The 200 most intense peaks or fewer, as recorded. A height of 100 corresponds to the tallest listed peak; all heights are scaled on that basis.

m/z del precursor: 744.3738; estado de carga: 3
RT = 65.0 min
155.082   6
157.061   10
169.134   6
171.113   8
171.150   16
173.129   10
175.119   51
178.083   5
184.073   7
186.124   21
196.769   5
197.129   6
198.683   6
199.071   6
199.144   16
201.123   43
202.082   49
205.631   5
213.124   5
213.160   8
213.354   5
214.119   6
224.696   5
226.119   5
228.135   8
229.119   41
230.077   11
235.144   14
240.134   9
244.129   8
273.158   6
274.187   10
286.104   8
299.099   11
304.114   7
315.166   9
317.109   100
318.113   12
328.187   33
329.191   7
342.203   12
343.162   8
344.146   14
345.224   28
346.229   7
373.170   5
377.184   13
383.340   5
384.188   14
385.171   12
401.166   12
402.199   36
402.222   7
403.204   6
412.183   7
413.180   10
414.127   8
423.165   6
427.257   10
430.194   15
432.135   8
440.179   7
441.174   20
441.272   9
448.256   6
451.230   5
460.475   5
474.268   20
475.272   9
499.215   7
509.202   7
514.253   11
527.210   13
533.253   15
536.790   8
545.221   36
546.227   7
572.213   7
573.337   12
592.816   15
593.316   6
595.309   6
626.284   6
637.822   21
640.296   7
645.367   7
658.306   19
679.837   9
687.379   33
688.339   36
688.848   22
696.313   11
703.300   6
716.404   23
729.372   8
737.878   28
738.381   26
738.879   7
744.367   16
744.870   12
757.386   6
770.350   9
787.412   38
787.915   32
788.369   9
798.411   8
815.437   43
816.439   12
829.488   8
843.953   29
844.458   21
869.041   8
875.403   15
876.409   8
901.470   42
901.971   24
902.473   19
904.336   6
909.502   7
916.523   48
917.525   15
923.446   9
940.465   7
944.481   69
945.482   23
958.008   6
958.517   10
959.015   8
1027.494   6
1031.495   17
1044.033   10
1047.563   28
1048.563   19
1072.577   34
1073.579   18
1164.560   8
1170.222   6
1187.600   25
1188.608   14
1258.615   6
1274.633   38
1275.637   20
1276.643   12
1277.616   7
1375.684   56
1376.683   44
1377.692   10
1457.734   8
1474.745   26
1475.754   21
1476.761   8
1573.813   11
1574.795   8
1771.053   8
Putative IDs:
* SGGDIDIVVTSDKEQNVEAVR (prob. 99%)
Molecular formula: C92H155N27O37; Calculated monoisotopic mass: 2230.1077 Da; Explained intensity: 71%; Organism: Dicentrarchus labrax
Matched peaks:
175.119	y1 +R
274.187	y2 +V
345.224	y3 +A
474.268	y4 +E
573.337	y5 +V
687.379	y6 +N
815.437	y7 +Q
944.481	y8 +E
1072.577	y9 +K
536.790	y9 2+
1187.600	y10 +D
1274.633	y11 +S
637.822	y11 2+
1375.684	y12 +T
688.339	y12 2+
1474.745	y13 +V
737.878	y13 2+
1573.813	y14 +V
787.412	y14 2+
843.953	y15 2+ +I
901.470	y16 2+ +D
958.008	y17 2+ +I
1044.033	y19 2+ +GD
202.082	b3 +SGG
317.109	b4 +D
430.194	b5 +I
545.221	b6 +D
658.306	b7 +I
798.411	y7-NH3
679.837	y12-NH3 2+
1457.734	y13-NH3
729.372	y13-NH3 2+
184.073	b3-H2O
299.099	b4-H2O
412.183	b5-H2O
527.210	b6-H2O
640.296	b7-H2O
402.199	a5
171.113	int AV
171.150	int VV-CO
173.129	int VT-CO
186.124	int NV-CO
199.144	int VV
201.123	int VT
213.160	int IV
214.119	int NV
229.119	int DI
230.077	int GGD
244.129	int DK
286.104	int TSD-H2O
304.114	int TSD
328.187	int DIV
342.203	int IDI
343.162	int NVE
344.146	int DID
373.170	int DKE
401.166	int GDID
427.257	int DIVV
441.272	int IDIV
318.113	b4 iso1
329.191	int DIV iso1
346.229	y3 iso1
403.204	a5 iso1
475.272	y4 iso1
546.227	b6 iso1
738.381	y13 2+ iso1
738.879	y13 2+ iso2
787.915	y14 2+ iso1
816.439	y7 iso1
844.458	y15 2+ iso1
901.971	y16 2+ iso1
902.473	y16 2+ iso2
945.482	y8 iso1
958.517	y17 2+ iso1
959.015	y17 2+ iso2
1073.579	y9 iso1
1188.608	y10 iso1
1275.637	y11 iso1
1276.643	y11 iso2
1376.683	y12 iso1
1377.692	y12 iso2
1475.754	y13 iso1
1476.761	y13 iso2

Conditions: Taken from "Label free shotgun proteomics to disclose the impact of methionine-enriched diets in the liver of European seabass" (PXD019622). The material is from Dicentrarchus labrax. Conditions of this sample: material: liver; time: 85 days of feeding. Protease used: trypsin. Mass spectrometer used: Q Exactive.